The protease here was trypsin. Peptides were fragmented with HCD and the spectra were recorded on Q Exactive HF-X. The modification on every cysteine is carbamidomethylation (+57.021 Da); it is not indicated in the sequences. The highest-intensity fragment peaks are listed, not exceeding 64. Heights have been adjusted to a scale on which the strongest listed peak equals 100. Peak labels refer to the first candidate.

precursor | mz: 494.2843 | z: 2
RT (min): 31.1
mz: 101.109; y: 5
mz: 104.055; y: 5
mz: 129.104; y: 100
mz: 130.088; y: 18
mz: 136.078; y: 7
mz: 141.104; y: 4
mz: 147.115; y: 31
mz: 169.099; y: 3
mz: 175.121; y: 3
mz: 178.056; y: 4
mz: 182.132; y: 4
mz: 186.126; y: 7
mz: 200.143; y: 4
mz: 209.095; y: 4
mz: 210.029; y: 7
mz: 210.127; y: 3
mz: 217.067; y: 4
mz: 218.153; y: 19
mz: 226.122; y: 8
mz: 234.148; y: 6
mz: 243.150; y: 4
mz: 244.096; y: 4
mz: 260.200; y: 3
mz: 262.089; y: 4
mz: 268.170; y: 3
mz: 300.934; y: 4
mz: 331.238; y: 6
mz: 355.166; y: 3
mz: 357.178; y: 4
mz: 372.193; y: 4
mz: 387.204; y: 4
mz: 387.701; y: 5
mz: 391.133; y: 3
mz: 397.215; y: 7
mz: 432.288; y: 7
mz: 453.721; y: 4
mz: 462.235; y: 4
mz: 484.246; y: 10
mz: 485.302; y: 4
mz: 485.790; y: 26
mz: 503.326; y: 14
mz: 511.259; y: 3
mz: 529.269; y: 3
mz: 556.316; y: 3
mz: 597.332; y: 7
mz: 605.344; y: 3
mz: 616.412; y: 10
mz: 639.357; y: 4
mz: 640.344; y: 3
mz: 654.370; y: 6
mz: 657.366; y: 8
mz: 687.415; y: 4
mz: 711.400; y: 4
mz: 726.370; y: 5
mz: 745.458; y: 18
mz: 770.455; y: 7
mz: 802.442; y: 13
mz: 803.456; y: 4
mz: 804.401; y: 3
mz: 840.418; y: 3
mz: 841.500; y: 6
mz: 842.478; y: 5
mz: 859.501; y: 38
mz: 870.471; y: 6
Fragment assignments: 147.115 [y1 +K], 260.200 [y2 +I], 687.415 [y7], 802.442 [y8 +N(+0.98)], 186.126 [b2 +GK], 129.104 [y1-H2O], 130.088 [y1-NH3], 169.099 [b2-NH3], 101.109 [immonium K]
First choice: GKN(+0.98)GLAGEIK
How sure: likely